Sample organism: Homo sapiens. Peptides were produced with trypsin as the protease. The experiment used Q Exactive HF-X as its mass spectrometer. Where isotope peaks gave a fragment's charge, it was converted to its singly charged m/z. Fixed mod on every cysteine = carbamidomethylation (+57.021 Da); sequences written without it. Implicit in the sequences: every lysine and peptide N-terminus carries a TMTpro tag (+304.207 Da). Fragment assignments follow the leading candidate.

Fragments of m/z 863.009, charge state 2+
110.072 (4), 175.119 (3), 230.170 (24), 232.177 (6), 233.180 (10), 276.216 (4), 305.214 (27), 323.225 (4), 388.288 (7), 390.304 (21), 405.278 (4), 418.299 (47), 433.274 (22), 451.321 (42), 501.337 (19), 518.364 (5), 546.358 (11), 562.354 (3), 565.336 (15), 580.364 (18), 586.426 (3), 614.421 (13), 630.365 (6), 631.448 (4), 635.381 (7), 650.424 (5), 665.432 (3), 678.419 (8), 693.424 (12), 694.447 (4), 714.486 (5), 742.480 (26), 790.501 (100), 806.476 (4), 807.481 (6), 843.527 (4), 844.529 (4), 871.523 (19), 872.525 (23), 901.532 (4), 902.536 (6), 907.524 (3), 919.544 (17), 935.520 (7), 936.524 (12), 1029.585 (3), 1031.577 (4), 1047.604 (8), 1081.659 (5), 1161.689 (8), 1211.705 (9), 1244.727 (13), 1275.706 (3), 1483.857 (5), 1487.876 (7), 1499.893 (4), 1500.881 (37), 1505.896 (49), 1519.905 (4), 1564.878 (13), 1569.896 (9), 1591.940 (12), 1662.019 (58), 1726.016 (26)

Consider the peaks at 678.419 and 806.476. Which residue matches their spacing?
The residue matching the gap of 128.057 is glutamine (Q), residue mass 128.059.

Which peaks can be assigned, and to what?
tag ion (305.214) | a1 (390.304) | b1 (418.299) | y1 (451.321) | b2-CH4SO (501.337) | y2-H2O (562.354) | b2 (565.336) | y2 (580.364) | b3-CH4SO (614.421) | a3 (650.424) | b3 (678.419) | b4-CH4SO (742.480) | y4 (790.501) | b4 (806.476) | b5-CH4SO (871.523) | y5-H2O (901.532) | a5 (907.524) | y5 (919.544) | b5 (935.520) | y6-H2O (1029.585) | y6 (1047.604) | b7-CH4SO (1081.659)

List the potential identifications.
LM(ox)LQEPLEK
Estimated confidence: near certain

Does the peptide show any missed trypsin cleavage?
No missed sites.

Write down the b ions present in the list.
b1, b2, b3, b4 and b5.

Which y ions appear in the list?
y1, y2, y4, y5 and y6.